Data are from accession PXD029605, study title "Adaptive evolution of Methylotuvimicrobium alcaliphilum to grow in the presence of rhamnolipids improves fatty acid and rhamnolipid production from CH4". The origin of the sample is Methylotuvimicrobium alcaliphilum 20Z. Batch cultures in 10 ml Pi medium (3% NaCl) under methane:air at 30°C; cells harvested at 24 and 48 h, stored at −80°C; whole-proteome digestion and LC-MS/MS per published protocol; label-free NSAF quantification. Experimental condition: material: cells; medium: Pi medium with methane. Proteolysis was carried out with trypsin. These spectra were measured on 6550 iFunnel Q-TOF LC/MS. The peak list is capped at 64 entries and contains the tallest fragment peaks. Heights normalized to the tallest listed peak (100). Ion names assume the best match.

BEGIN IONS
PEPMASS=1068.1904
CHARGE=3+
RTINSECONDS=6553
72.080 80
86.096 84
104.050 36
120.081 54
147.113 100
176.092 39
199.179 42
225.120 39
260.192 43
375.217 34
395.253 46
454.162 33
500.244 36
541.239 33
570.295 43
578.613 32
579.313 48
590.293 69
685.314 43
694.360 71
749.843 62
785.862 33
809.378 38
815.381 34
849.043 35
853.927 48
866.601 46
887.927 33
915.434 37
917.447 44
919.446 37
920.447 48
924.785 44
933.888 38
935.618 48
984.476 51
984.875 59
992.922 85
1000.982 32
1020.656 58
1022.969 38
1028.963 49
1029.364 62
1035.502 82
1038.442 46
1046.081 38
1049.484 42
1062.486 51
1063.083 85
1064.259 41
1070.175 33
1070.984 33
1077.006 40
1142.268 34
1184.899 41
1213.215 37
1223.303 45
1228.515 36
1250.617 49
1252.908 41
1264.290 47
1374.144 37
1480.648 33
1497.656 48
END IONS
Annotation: y1 +K 147.113, y3 +DI 375.217, y5 +GF 579.313, b13(2+) 685.314, b15 +GA 1497.656, b19(2+) 919.446, b21(2+) +EM 1049.484, b15-NH3 1480.648, Imm-V 72.080, Imm-L/I 86.096, Imm-M 104.050, Imm-F 120.081
Candidate: IGHVGDMNDVSMLGAIAGVEMALLDNGFDIK
ID confidence: about even